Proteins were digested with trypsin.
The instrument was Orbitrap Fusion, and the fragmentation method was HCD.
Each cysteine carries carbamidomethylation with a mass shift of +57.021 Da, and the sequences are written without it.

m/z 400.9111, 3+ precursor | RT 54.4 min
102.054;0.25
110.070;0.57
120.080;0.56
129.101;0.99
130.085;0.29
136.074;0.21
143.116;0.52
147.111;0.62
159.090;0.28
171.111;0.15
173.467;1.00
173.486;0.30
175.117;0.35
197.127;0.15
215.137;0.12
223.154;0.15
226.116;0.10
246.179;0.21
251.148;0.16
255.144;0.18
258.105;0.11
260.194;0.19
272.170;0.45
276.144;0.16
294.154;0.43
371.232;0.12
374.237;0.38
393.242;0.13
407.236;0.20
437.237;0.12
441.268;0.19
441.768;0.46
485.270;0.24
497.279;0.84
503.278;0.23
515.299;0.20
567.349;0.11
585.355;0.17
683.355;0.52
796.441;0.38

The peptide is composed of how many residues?
11 amino acid residues.

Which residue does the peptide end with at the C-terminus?
Residue: lysine (K).

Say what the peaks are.
147.111 = y1 +K | 246.179 = y2 +V | 374.237 = y4 +GA | 503.278 = y5 +E | 585.355 = b5 | 129.101 = y1-H2O | 130.085 = y1-NH3 | 485.270 = y5-H2O | 567.349 = b5-H2O | 102.054 = imm E

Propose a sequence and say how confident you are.
LKLTELEGAVK, 99%